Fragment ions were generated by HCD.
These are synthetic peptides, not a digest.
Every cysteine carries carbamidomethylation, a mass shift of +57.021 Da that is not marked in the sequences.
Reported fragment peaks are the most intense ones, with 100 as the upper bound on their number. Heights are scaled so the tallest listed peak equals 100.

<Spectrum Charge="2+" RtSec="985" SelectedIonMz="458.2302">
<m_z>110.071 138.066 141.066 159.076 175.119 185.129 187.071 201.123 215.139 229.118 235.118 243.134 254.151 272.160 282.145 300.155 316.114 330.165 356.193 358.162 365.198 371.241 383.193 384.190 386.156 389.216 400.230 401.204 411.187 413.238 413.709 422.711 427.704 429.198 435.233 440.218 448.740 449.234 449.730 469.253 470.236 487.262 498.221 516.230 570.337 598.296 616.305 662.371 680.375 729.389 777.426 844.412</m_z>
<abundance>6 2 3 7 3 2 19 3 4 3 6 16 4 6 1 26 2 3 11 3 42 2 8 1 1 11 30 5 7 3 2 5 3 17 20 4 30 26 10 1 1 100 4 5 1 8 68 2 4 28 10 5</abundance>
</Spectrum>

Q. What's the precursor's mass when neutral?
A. The value is 914.446 Da, the product of (m/z − 1.00728) and 2.

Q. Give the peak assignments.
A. [(487.262, "y4"), (616.305, "y5"), (365.198, "y6 2+"), (400.230, "y3"), (729.389, "y6"), (300.155, "b3"), (187.071, "b2"), (429.198, "b4"), (243.134, "int. LE"), (356.193, "y6-H2O 2+"), (598.296, "y5-H2O"), (411.187, "b4-H2O"), (159.076, "a2"), (272.160, "a3"), (516.230, "b5"), (422.711, "y7 2+"), (401.204, "a4"), (844.412, "y7"), (215.139, "int. LE-CO"), (498.221, "b5-H2O"), (229.118, "int. DL"), (175.119, "y1"), (358.162, "int. DLE"), (201.123, "int. DL-CO"), (330.165, "int. LES"), (413.709, "y7-H2O 2+"), (470.236, "y4-NH3"), (282.145, "b3-H2O"), (469.253, "y4-H2O")]

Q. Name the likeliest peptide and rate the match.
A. ADLESPQR (almost certain, 99%)